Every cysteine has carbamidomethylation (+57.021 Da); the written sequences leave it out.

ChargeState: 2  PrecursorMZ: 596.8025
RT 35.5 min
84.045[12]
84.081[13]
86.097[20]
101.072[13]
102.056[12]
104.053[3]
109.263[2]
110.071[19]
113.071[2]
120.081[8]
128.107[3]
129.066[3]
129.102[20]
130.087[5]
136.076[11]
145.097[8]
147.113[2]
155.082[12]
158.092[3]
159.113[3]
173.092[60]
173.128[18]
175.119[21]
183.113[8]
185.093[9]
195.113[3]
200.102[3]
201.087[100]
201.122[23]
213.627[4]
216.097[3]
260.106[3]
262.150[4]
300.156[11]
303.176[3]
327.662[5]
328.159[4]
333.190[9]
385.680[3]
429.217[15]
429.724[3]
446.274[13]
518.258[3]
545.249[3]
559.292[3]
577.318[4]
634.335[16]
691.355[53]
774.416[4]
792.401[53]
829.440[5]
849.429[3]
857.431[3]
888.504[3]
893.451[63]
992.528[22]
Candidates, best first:
- AEVTTGGMLASR: almost certain
Theoretical neutral mass: 1191.5918 Da
Precursor mass error: -1.1 ppm
Matched intensity: 66%
Source protein: Pyruvate kinase (HYPDE_36823, N0BF41)
Protein positions: 145-156
Order not shown by the fragments: A1-E2
What each peak is: y1 at 175.119 | y2 at 262.150 | y3 at 333.190 | y4 at 446.274 | y5 at 577.318 | y6 at 634.335 | y7 at 691.355 | y8 at 792.401 | y9 at 893.451 | y10 at 992.528 | b2 at 201.087 | b3 at 300.156 | y1-NH3 at 158.092 | a2 at 173.092 | internal TGG at 216.097 | immonium E-H2O at 84.045 | immonium L/I at 86.097 | immonium E at 102.056 | immonium M at 104.053

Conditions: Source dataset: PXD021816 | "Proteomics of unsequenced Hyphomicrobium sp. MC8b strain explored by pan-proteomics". The sample derives from Hyphomicrobium sp. MC8b. Sample details: strain: MC8b; material: cells; medium: mineral minimal medium; time: exponential phase; genome: PRJEB40967. The protein sample was treated with trypsin for digestion. Instrument of acquisition: Q Exactive HF.